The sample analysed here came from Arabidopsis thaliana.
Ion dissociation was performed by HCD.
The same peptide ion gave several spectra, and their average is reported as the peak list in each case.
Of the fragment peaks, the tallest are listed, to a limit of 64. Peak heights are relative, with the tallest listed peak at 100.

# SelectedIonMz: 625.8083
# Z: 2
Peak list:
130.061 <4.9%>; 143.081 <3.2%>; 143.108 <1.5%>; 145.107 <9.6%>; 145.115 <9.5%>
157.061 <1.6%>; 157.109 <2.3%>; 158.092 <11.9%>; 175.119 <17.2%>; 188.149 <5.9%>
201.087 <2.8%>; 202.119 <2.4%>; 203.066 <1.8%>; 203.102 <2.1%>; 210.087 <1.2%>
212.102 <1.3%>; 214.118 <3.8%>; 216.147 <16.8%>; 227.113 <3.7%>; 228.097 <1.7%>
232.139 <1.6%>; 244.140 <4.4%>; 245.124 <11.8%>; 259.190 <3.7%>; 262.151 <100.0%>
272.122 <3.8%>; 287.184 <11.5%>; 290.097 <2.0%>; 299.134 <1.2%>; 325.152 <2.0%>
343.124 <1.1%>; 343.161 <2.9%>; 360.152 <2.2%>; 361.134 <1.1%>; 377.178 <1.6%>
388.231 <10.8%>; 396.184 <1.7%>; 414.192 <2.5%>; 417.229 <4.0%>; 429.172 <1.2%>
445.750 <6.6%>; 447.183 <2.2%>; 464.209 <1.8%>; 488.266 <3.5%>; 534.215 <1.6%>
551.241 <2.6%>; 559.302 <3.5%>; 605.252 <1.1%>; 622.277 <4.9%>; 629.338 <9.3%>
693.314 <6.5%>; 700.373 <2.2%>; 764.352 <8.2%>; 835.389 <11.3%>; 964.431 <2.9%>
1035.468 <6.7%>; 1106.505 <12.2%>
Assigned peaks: 175.119 y1, 262.151 y2, 377.178 y3, 464.209 y4, 551.241 y5, 622.277 y6, 693.314 y7, 764.352 y8, 835.389 y9, 964.431 y10, 1035.468 y11, 216.147 b1, 287.184 b2, 629.338 b6, 700.373 b7, 157.109 y1-H2O, 158.092 y1-NH3, 244.140 y2-H2O, 245.124 y2-NH3, 360.152 y3-NH3, 447.183 y4-NH3, 534.215 y5-NH3, 605.252 y6-NH3, 188.149 a1, 259.190 a2, 388.231 a3, 143.081 int(AA), 201.087 int(AE), 203.066 int(SD), 214.118 int(AAA), 272.122 int(AEA), 290.097 int(SSD), 343.161 int(AEAA), 361.134 int(ASSD), 145.107 tag ion
Candidates, best first: {"(itraq4)-AAEAAAASSDSR": "confident, 99%"}
Modified residues: an iTRAQ 4-plex tag on the N-terminus | Elemental formula: C46[13C]3H83N16[15N]O21 | Monoisotopic mass: 1249.6020 Da | Matched intensity: 80% | Bond coverage: 11 of 11